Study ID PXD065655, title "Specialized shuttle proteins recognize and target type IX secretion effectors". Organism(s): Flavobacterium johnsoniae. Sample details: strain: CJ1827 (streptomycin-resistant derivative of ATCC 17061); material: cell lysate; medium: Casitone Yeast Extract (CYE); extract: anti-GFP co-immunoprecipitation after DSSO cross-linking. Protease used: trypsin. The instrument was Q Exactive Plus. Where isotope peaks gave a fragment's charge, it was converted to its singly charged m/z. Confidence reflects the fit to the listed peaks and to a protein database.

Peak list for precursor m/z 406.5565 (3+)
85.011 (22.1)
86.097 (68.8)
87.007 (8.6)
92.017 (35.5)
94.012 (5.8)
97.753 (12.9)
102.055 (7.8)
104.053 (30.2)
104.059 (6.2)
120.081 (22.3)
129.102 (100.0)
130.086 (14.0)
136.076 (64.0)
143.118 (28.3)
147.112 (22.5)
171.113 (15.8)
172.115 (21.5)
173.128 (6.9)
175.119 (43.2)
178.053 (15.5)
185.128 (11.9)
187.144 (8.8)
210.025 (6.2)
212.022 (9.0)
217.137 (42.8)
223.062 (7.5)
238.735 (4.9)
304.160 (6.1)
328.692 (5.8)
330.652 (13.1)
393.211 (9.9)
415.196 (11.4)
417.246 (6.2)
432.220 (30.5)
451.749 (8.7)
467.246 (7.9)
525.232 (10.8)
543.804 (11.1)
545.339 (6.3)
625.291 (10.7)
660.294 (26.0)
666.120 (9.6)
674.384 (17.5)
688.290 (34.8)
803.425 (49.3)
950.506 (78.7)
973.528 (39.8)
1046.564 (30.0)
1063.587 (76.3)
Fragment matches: 86.097: imm(L/I) | 102.055: imm(E) | 104.053: imm(M) | 175.119: y1 | 217.137: a2 | 328.692: y5-H2O++ | 393.211: y6-H2O++ | 417.246: y3 | 451.749: y7++ | 543.804: y9++ | 545.339: y4 | 674.384: y5 | 803.425: y6 | 973.528: y8
Best match: MIAVEEKEIR (confidence 99%)
Mods: none | Monoisotopic mass: 1216.6486 Da | Error: -0.7 ppm | Matched intensity: 30% | Backbone bonds with an ion: 8 of 9 | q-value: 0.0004 | Precursor neutral mass: 1216.648 Da | Stretches of unproven order: E8-I9